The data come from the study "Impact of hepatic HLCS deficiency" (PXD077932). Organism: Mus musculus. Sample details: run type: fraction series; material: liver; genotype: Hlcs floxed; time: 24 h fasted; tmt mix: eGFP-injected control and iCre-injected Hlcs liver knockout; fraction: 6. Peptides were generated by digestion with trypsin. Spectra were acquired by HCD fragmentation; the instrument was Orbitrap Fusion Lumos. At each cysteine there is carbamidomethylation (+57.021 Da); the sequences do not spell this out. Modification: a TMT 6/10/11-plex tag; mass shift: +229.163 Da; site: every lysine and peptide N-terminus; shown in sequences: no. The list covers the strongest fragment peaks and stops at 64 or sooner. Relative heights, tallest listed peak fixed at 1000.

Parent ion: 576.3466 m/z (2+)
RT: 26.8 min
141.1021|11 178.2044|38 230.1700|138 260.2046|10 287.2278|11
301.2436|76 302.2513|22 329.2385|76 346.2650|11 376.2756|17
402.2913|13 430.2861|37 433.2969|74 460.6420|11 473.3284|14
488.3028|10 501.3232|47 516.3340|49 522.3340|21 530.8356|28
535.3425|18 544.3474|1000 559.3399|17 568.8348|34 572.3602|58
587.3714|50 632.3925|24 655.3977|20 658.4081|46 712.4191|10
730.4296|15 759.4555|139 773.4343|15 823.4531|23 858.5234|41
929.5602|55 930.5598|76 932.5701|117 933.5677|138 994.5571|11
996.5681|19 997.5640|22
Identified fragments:
376.2756	y1 +K
433.2969	y2 +G
823.4531	y6
329.2385	b1 +V
430.2861	b2 +T
501.3232	b3 +A
572.3602	b4 +A
516.3340	y3-CH4SO
587.3714	y4-CH4SO
658.4081	y5-CH4SO
759.4555	y6-CH4SO
655.3977	b5-CH4SO
712.4191	b6-CH4SO
301.2436	a1
402.2913	a2
473.3284	a3
544.3474	precursor-CH4SO^2
230.1700	intact tag
Matches:
  VTAAM[Oxidation]GK (99%)
Molecular formula: C44[13C]8H92N10[15N]2O14S
Protein: Large ribosomal subunit protein eL27 (Rpl27, P61358)
Protein positions: 53-59
Taxon: Mus musculus
Neutral mass: 1150.679 Da